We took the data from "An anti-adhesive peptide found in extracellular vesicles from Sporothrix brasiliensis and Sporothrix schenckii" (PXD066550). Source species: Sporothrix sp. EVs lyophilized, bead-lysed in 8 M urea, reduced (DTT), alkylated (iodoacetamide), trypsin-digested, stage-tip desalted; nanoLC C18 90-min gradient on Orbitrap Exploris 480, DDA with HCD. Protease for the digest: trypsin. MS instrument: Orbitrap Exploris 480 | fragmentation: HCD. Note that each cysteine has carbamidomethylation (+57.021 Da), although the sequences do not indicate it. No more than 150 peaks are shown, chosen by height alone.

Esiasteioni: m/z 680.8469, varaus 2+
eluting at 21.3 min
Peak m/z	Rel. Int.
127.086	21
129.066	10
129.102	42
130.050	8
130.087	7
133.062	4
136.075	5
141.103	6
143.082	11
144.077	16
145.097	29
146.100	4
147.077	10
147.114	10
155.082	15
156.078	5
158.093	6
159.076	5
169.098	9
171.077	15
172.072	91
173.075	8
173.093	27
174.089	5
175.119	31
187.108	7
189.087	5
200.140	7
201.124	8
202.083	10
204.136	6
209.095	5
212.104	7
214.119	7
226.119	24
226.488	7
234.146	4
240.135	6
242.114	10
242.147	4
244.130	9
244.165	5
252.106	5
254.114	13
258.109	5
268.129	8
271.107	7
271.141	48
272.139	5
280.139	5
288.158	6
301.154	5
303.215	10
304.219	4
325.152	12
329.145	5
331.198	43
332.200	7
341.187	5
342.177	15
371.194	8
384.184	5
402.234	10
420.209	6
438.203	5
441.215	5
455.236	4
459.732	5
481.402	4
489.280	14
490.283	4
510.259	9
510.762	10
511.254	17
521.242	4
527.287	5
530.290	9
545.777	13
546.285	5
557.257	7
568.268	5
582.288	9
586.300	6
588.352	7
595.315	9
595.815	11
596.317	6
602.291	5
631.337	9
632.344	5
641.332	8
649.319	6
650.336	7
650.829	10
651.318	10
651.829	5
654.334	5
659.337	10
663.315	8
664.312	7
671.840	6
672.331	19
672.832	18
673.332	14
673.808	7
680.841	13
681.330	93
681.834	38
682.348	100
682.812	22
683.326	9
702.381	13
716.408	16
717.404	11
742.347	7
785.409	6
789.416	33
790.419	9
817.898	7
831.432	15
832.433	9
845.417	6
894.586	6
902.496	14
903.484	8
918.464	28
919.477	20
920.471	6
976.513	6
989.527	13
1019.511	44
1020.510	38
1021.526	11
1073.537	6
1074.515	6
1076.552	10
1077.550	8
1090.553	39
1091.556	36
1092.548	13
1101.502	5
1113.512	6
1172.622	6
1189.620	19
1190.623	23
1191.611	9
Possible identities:
#1 [Carbamyl]-QVATSDQVGEKR (prob. 85%)
Calculated mass: 1359.6743 Da | Precursor mass error: +3.7 ppm | Neutral mass: 1359.679 Da | Order not fixed by the main ion series: G9-E10
Identified fragments:
144.077 a1
158.093 y1-NH3
172.072 b1
173.075 b1 iso1
175.119 y1
254.114 b2-NH3
271.141 b2
303.215 y2
304.219 y2 iso1
325.152 b3-NH3
342.177 b3
459.732 y8++
489.280 y4
490.283 y4 iso1
510.259 y9++
510.762 y9++ iso1
545.777 y10++
586.300 y11-H2O++
588.352 y5
595.315 y11++
595.815 y11++ iso1
596.317 y11++ iso2
671.840 prec-H2O++
672.331 prec-NH3++
672.832 prec-NH3++ iso1
673.332 prec-NH3++ iso2
680.841 prec++
716.408 y6
831.432 y7
832.433 y7 iso1
918.464 y8
1019.511 y9
1020.510 y9 iso1
1073.537 y10-NH3
1090.553 y10
1091.556 y10 iso1
1189.620 y11
1190.623 y11 iso1